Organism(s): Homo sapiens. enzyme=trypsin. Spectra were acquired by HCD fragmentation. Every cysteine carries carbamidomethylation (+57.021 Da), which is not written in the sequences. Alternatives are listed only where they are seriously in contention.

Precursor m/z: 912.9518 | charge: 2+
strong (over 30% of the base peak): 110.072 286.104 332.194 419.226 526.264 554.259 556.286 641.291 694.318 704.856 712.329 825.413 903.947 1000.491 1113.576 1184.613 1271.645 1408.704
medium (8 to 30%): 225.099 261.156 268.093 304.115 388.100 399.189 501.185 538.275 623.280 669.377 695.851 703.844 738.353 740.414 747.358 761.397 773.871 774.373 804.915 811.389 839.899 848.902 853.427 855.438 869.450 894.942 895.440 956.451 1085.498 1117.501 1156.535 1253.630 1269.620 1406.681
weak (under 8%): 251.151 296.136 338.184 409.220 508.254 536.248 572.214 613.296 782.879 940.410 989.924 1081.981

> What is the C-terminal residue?
Lysine (K).

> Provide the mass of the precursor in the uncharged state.
Neutral mass = 2 × (m/z − 1.00728) = 1823.889 Da.

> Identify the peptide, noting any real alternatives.
DTSLHSALMEAIHSAGGK - 99%

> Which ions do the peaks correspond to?
m/z 110.072: Imm-H
m/z 225.099: HS internal
m/z 251.151: LH internal
m/z 261.156: y3+
m/z 286.104: b3-H2O+
m/z 296.136: HSA internal
m/z 304.115: b3+
m/z 332.194: y4+
m/z 338.184: SLH internal
m/z 399.189: b4-H2O+
m/z 409.220: LHSA internal
m/z 419.226: y5+
m/z 526.264: a5+
m/z 536.248: b5-H2O+
m/z 538.275: y6-H2O+
m/z 554.259: b5+
m/z 556.286: y6+
m/z 613.296: a6+
m/z 623.280: b6-H2O+
m/z 641.291: b6+
m/z 694.318: b7-H2O+
m/z 695.851: y14-H2O++
m/z 703.844: b13++
m/z 704.856: y14++
m/z 712.329: b7+
m/z 738.353: b14-H2O++
m/z 740.414: y8+
m/z 747.358: b14++
m/z 761.397: y15++
m/z 773.871: b15-H2O++
m/z 774.373: b15-H2O++ M+1
m/z 782.879: b15++
m/z 804.915: y16++
m/z 811.389: b16++
m/z 825.413: b8+
m/z 839.899: b17++
m/z 855.438: y17++
m/z 869.450: y9+
m/z 903.947: precursor-H2O++
m/z 956.451: b9+
m/z 1000.491: y10+
m/z 1085.498: b10+
m/z 1113.576: y11+
m/z 1156.535: b11+
m/z 1184.613: y12+
m/z 1253.630: y13-H2O+
m/z 1269.620: b12+
m/z 1271.645: y13+
m/z 1406.681: b13+
m/z 1408.704: y14+

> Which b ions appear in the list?
b3, b5, b6, b7, b8, b9, b10, b11, b12, b13, b14, b15, b16 and b17.

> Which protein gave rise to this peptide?
Protein cordon-bleu (COBL, O75128), residues 1106 to 1123.